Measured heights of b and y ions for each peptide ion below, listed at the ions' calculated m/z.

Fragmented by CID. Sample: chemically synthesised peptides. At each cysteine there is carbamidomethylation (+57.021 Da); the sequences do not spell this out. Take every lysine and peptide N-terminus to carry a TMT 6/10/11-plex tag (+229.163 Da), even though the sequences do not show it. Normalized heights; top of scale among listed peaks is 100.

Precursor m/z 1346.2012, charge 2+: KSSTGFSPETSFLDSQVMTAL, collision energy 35
Masse 534.296, Int. 1 (y5)
Masse 587.428, Int. 9 (b1)
Masse 662.354, Int. 2 (y6)
Masse 674.460, Int. 3 (b2)
Masse 740.906, Int. 7 (b10^2)
Masse 761.492, Int. 3 (b3)
Masse 784.422, Int. 5 (b11^2)
Masse 857.956, Int. 13 (b12^2)
Masse 862.540, Int. 4 (b4)
Masse 914.498, Int. 23 (b13^2)
Masse 919.561, Int. 5 (b5)
Masse 972.012, Int. 100 (b14^2)
Masse 977.497, Int. 1 (y9)
Masse 1015.528, Int. 35 (b15^2)
Masse 1066.630, Int. 24 (b6)
Masse 1079.557, Int. 76 (b16^2)
Masse 1124.566, Int. 8 (y10)
Masse 1129.091, Int. 97 (b17^2)
Masse 1153.662, Int. 28 (b7)
Masse 1194.611, Int. 54 (b18^2)
Masse 1211.598, Int. 3 (y11)
Masse 1245.135, Int. 40 (b19^2)
Masse 1250.714, Int. 4 (b8)
Masse 1280.654, Int. 59 (b20^2)
Masse 1312.645, Int. 4 (y12)
Masse 1379.757, Int. 13 (b9)
Masse 1480.805, Int. 7 (b10)
Masse 1538.741, Int. 4 (y14)
Masse 1567.837, Int. 6 (b11)
Masse 1625.773, Int. 2 (y15)
Masse 1714.905, Int. 9 (b12)
Masse 1827.989, Int. 10 (b13)
Masse 1943.016, Int. 13 (b14)

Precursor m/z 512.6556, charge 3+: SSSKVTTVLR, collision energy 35
Masse 175.119, Int. 34 (y1)
Masse 288.203, Int. 4 (y2)
Masse 317.202, Int. 5 (b1)
Masse 387.271, Int. 2 (y3)
Masse 404.234, Int. 14 (b2)
Masse 424.766, Int. 22 (b4^2)
Masse 474.300, Int. 21 (b5^2)
Masse 488.319, Int. 8 (y4)
Masse 491.266, Int. 21 (b3)
Masse 523.350, Int. 3 (y7^2)
Masse 524.824, Int. 16 (b6^2)
Masse 566.866, Int. 41 (y8^2)
Masse 575.348, Int. 85 (b7^2)
Masse 589.367, Int. 9 (y5)
Masse 610.382, Int. 39 (y9^2)
Masse 624.882, Int. 100 (b8^2)
Masse 681.424, Int. 92 (b9^2)
Masse 688.435, Int. 13 (y6)
Masse 1132.725, Int. 1 (y8)

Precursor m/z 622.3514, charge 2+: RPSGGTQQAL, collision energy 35
Masse 203.139, Int. 1 (y2)
Masse 386.271, Int. 17 (b1)
Masse 393.227, Int. 2 (b6^2)
Masse 457.256, Int. 12 (b7^2)
Masse 521.286, Int. 100 (b8^2)
Masse 556.804, Int. 87 (b9^2)
Masse 560.304, Int. 1 (y5)
Masse 570.356, Int. 2 (b3)
Masse 684.399, Int. 1 (b5)
Masse 785.447, Int. 3 (b6)
Masse 858.432, Int. 26 (y9)
Masse 913.505, Int. 8 (b7)
Masse 1041.564, Int. 3 (b8)
Masse 1112.601, Int. 1 (b9)

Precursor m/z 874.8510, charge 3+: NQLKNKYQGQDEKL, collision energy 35
Masse 344.213, Int. 7 (b1)
Masse 431.248, Int. 1 (y5^2)
Masse 471.810, Int. 4 (b4^2)
Masse 472.272, Int. 12 (b2)
Masse 489.360, Int. 29 (y2)
Masse 523.788, Int. 2 (y7^2)
Masse 528.832, Int. 19 (b5^2)
Masse 585.356, Int. 8 (b3)
Masse 605.319, Int. 1 (y8^2)
Masse 618.402, Int. 68 (y3)
Masse 707.461, Int. 18 (b6^2)
Masse 733.429, Int. 10 (y4)
Masse 783.948, Int. 34 (y9^2)
Masse 788.993, Int. 36 (b7^2)
Masse 840.970, Int. 16 (y10^2)
Masse 853.022, Int. 38 (b8^2)
Masse 861.488, Int. 3 (y5)
Masse 881.533, Int. 3 (b9^2)
Masse 918.509, Int. 26 (y6)
Masse 942.614, Int. 12 (b4)
Masse 945.562, Int. 26 (b10^2)
Masse 1003.075, Int. 100 (b11^2)
Masse 1019.599, Int. 17 (y11^2)
Masse 1046.568, Int. 8 (y7)
Masse 1056.657, Int. 9 (b5)
Masse 1067.597, Int. 29 (b12^2)
Masse 1076.141, Int. 9 (y12^2)
Masse 1140.170, Int. 6 (y13^2)
Masse 1209.631, Int. 14 (y8)
Masse 1413.915, Int. 1 (b6)
Masse 1566.889, Int. 3 (y9)
Masse 1680.932, Int. 3 (y10)

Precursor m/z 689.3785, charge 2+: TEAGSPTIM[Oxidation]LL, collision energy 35
Masse 245.186, Int. 17 (y2)
Masse 331.218, Int. 4 (b1)
Masse 392.221, Int. 57 (y3)
Masse 460.260, Int. 17 (b2)
Masse 505.305, Int. 17 (y4)
Masse 531.298, Int. 22 (b3)
Masse 588.319, Int. 17 (b4)
Masse 606.353, Int. 9 (y5)
Masse 675.351, Int. 83 (b5)
Masse 703.406, Int. 61 (y6)
Masse 790.438, Int. 9 (y7)
Masse 847.459, Int. 9 (y8)
Masse 873.452, Int. 13 (b7)
Masse 918.496, Int. 9 (y9)
Masse 986.536, Int. 100 (b8)
Masse 1047.539, Int. 4 (y10)
Masse 1133.571, Int. 48 (b9)
Masse 1246.655, Int. 9 (b10)

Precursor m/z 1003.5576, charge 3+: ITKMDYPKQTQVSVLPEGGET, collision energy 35
Masse 524.317, Int. 13 (b5^2)
Masse 589.246, Int. 20 (y6)
Masse 605.849, Int. 1 (b6^2)
Masse 702.330, Int. 9 (y7)
Masse 801.399, Int. 2 (y8)
Masse 833.004, Int. 2 (b8^2)
Masse 888.431, Int. 2 (y9)
Masse 897.034, Int. 3 (b9^2)
Masse 947.557, Int. 5 (b10^2)
Masse 981.523, Int. 3 (y16^2)
Masse 1011.587, Int. 5 (b11^2)
Masse 1047.627, Int. 8 (b5)
Masse 1061.121, Int. 16 (b12^2)
Masse 1104.637, Int. 10 (b13^2)
Masse 1154.171, Int. 34 (b14^2)
Masse 1210.691, Int. 100 (b6)
Masse 1323.761, Int. 2 (b17^2)
Masse 1380.782, Int. 1 (b19^2)
Masse 1962.038, Int. 2 (y16)

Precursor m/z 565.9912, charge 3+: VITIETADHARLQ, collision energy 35
Masse 208.634, Int. 1 (y3^2)
Masse 244.153, Int. 4 (y4^2)
Masse 260.160, Int. 7 (y2)
Masse 312.682, Int. 52 (y5^2)
Masse 329.239, Int. 18 (b1)
Masse 370.196, Int. 24 (y6^2)
Masse 405.714, Int. 14 (y7^2)
Masse 416.262, Int. 31 (y3)
Masse 442.323, Int. 25 (b2)
Masse 456.238, Int. 69 (y8^2)
Masse 487.299, Int. 87 (y4)
Masse 520.760, Int. 18 (y9^2)
Masse 543.370, Int. 100 (b3)
Masse 577.302, Int. 3 (y10^2)
Masse 605.337, Int. 32 (b9^2)
Masse 624.358, Int. 63 (y5)
Masse 627.826, Int. 15 (y11^2)
Masse 640.856, Int. 32 (b10^2)
Masse 656.454, Int. 61 (b4)
Masse 684.367, Int. 15 (y12^2)
Masse 718.907, Int. 35 (b11^2)
Masse 739.385, Int. 52 (y6)
Masse 775.449, Int. 92 (b12^2)
Masse 785.497, Int. 75 (b5)
Masse 810.422, Int. 25 (y7)
Masse 886.545, Int. 14 (b6)
Masse 911.469, Int. 17 (y8)
Masse 957.582, Int. 7 (b7)
Masse 1040.512, Int. 4 (y9)
Masse 1072.609, Int. 30 (b8)

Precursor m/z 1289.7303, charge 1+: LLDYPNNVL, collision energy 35
Masse 456.338, Int. 9 (b2)
Masse 556.309, Int. 3 (y5)
Masse 571.365, Int. 99 (b3)
Masse 719.372, Int. 9 (y6)
Masse 734.429, Int. 65 (b4)
Masse 831.481, Int. 4 (b5)
Masse 945.524, Int. 8 (b6)
Masse 947.483, Int. 2 (y8)
Masse 1059.567, Int. 39 (b7)
Masse 1158.636, Int. 100 (b8)

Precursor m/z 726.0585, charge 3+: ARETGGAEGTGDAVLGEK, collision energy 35
Masse 376.276, Int. 15 (y1)
Masse 401.224, Int. 2 (b6^2)
Masse 423.268, Int. 1 (y6^2)
Masse 436.743, Int. 3 (b7^2)
Masse 501.264, Int. 18 (b8^2)
Masse 505.318, Int. 11 (y2)
Masse 529.775, Int. 3 (b9^2)
Masse 562.340, Int. 73 (y3)
Masse 580.299, Int. 9 (b10^2)
Masse 586.351, Int. 3 (b3)
Masse 588.327, Int. 1 (y10^2)
Masse 608.810, Int. 6 (b11^2)
Masse 666.323, Int. 91 (b12^2)
Masse 675.424, Int. 69 (y4)
Masse 687.399, Int. 4 (b4)
Masse 688.367, Int. 2 (y12^2)
Masse 701.842, Int. 57 (b13^2)
Masse 751.376, Int. 100 (b14^2)
Masse 774.492, Int. 16 (y5)
Masse 801.442, Int. 1 (b6)
Masse 807.918, Int. 46 (b15^2)
Masse 836.429, Int. 12 (b16^2)
Masse 845.529, Int. 34 (y6)
Masse 872.479, Int. 2 (b7)
Masse 900.950, Int. 16 (b17^2)
Masse 960.556, Int. 3 (y7)
Masse 1001.521, Int. 9 (b8)
Masse 1017.578, Int. 4 (y8)
Masse 1058.543, Int. 2 (b9)
Masse 1159.590, Int. 1 (b10)
Masse 1175.647, Int. 6 (y10)
Masse 1216.612, Int. 1 (b11)
Masse 1331.639, Int. 2 (b12)
Masse 1402.676, Int. 3 (b13)
Masse 1501.744, Int. 2 (b14)

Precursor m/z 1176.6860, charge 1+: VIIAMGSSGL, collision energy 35
Masse 329.239, Int. 5 (b1)
Masse 442.323, Int. 60 (b2)
Masse 551.249, Int. 3 (y6)
Masse 555.407, Int. 69 (b3)
Masse 622.286, Int. 7 (y7)
Masse 626.444, Int. 100 (b4)
Masse 735.371, Int. 5 (y8)
Masse 757.484, Int. 79 (b5)
Masse 814.506, Int. 37 (b6)
Masse 848.455, Int. 1 (y9)
Masse 901.538, Int. 67 (b7)
Masse 988.570, Int. 34 (b8)
Masse 1045.591, Int. 44 (b9)

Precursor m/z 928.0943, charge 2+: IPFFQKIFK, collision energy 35
Masse 343.254, Int. 15 (b1)
Masse 376.276, Int. 4 (y1)
Masse 523.344, Int. 6 (y2)
Masse 587.375, Int. 2 (b3)
Masse 610.384, Int. 1 (b6^2)
Masse 634.910, Int. 3 (y6^2)
Masse 636.428, Int. 4 (y3)
Masse 666.926, Int. 2 (b7^2)
Masse 734.444, Int. 2 (b4)
Masse 740.460, Int. 3 (b8^2)
Masse 756.971, Int. 100 (y8^2)
Masse 862.502, Int. 2 (b5)
Masse 993.686, Int. 4 (y4)
Masse 1121.745, Int. 3 (y5)
Masse 1219.760, Int. 3 (b6)
Masse 1268.813, Int. 4 (y6)
Masse 1332.844, Int. 4 (b7)
Masse 1415.881, Int. 1 (y7)
Masse 1479.913, Int. 4 (b8)
Masse 1512.934, Int. 65 (y8)

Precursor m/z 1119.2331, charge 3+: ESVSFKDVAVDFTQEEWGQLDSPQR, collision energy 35
Masse 359.213, Int. 3 (b1)
Masse 400.230, Int. 4 (y3)
Masse 446.245, Int. 4 (b2)
Masse 450.730, Int. 4 (y8^2)
Masse 487.262, Int. 37 (y4)
Masse 543.770, Int. 1 (y9^2)
Masse 545.313, Int. 4 (b3)
Masse 568.839, Int. 4 (b6^2)
Masse 602.289, Int. 7 (y5)
Masse 626.353, Int. 67 (b7^2)
Masse 632.345, Int. 4 (b4)
Masse 672.813, Int. 3 (y11^2)
Masse 675.887, Int. 21 (b8^2)
Masse 711.406, Int. 33 (b9^2)
Masse 715.373, Int. 9 (y6)
Masse 736.842, Int. 3 (y12^2)
Masse 760.940, Int. 16 (b10^2)
Masse 779.414, Int. 6 (b5)
Masse 787.366, Int. 3 (y13^2)
Masse 818.453, Int. 100 (b11^2)
Masse 843.432, Int. 6 (y7)
Masse 860.900, Int. 4 (y14^2)
Masse 891.988, Int. 13 (b12^2)
Masse 900.453, Int. 22 (y8)
Masse 918.413, Int. 4 (y15^2)
Masse 942.511, Int. 15 (b13^2)
Masse 967.948, Int. 3 (y16^2)
Masse 1003.466, Int. 3 (y17^2)
Masse 1006.541, Int. 15 (b14^2)
Masse 1053.000, Int. 6 (y18^2)
Masse 1071.062, Int. 18 (b15^2)
Masse 1086.533, Int. 33 (y9)
Masse 1135.583, Int. 19 (b16^2)
Masse 1136.672, Int. 19 (b6)
Masse 1215.575, Int. 16 (y10)
Masse 1228.623, Int. 13 (b17^2)
Masse 1251.698, Int. 10 (b7)
Masse 1257.134, Int. 4 (b18^2)
Masse 1289.143, Int. 3 (y20^2)
Masse 1321.163, Int. 15 (b19^2)
Masse 1344.618, Int. 9 (y11)
Masse 1350.767, Int. 7 (b8)
Masse 1362.677, Int. 3 (y21^2)
Masse 1377.705, Int. 7 (b20^2)
Masse 1406.193, Int. 3 (y22^2)
Masse 1421.804, Int. 4 (b9)
Masse 1435.219, Int. 54 (b21^2)
Masse 1455.727, Int. 9 (y23^2)
Masse 1472.676, Int. 6 (y12)
Masse 1478.734, Int. 9 (b22^2)
Masse 1499.243, Int. 1 (y24^2)
Masse 1520.872, Int. 7 (b10)
Masse 1573.724, Int. 6 (y13)
Masse 1591.290, Int. 6 (b24^2)
Masse 1635.899, Int. 6 (b11)
Masse 1720.792, Int. 13 (y14)
Masse 1782.968, Int. 1 (b12)
Masse 1835.819, Int. 6 (y15)
Masse 1934.888, Int. 1 (y16)

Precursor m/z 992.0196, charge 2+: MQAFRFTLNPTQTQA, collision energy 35
Masse 319.161, Int. 1 (y3)
Masse 361.211, Int. 4 (b1)
Masse 447.220, Int. 3 (y4)
Masse 489.269, Int. 4 (b2)
Masse 548.267, Int. 1 (y5)
Masse 556.300, Int. 6 (b7^2)
Masse 560.306, Int. 7 (b3)
Masse 612.842, Int. 1 (b8^2)
Masse 638.836, Int. 2 (y11^2)
Masse 645.320, Int. 16 (y6)
Masse 669.863, Int. 18 (b9^2)
Masse 707.375, Int. 8 (b4)
Masse 712.370, Int. 3 (y12^2)
Masse 718.390, Int. 15 (b10^2)
Masse 747.889, Int. 8 (y13^2)
Masse 759.363, Int. 12 (y7)
Masse 768.913, Int. 11 (b11^2)
Masse 811.918, Int. 7 (y14^2)
Masse 832.943, Int. 49 (b12^2)
Masse 863.476, Int. 19 (b5)
Masse 872.447, Int. 8 (y8)
Masse 883.466, Int. 35 (b13^2)
Masse 947.496, Int. 100 (b14^2)
Masse 973.495, Int. 37 (y9)
Masse 1010.544, Int. 4 (b6)
Masse 1111.592, Int. 8 (b7)
Masse 1120.563, Int. 1 (y10)
Masse 1224.676, Int. 19 (b8)
Masse 1276.664, Int. 4 (y11)
Masse 1338.719, Int. 55 (b9)
Masse 1423.733, Int. 4 (y12)
Masse 1494.770, Int. 6 (y13)
Masse 1536.819, Int. 7 (b11)
Masse 1622.828, Int. 6 (y14)
Masse 1664.878, Int. 7 (b12)
Masse 1765.926, Int. 2 (b13)